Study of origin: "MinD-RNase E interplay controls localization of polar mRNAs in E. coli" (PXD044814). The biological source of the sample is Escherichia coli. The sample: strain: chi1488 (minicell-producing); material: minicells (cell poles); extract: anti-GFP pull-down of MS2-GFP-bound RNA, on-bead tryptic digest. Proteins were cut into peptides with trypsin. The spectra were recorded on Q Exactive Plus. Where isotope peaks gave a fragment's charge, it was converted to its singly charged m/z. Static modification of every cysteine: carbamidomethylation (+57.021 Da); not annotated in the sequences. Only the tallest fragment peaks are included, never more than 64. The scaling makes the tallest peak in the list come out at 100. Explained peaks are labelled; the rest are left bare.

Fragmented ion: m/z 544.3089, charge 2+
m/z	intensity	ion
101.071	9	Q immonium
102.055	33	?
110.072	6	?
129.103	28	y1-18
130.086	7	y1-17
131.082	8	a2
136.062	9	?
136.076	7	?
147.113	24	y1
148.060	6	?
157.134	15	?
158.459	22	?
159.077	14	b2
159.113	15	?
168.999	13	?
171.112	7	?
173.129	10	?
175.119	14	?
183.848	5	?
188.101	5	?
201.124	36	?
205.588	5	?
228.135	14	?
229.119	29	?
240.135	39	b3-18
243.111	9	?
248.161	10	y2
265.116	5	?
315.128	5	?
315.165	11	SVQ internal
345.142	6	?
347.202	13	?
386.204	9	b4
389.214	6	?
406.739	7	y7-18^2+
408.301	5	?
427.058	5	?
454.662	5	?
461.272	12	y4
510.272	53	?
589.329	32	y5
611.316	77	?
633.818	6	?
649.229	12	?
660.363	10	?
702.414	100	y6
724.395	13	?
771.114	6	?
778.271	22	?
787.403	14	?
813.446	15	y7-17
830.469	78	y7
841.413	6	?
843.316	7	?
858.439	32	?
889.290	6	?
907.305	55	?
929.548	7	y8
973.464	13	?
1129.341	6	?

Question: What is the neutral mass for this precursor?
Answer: First m/z − 1.00728, then × 2: 1086.603 Da.

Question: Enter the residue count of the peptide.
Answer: 10 residues in total.

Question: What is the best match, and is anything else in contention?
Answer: ASVQLQNVTK
Match confidence: confident, 99%

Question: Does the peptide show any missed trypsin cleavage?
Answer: None.

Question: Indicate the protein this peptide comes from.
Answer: Maltose/maltodextrin import ATP-binding protein MalK (malK, P68188), residues 2 to 11.

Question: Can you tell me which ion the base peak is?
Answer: At m/z 702.414: y6, corresponding to the last 6 residues (LQNVTK), charge 1+.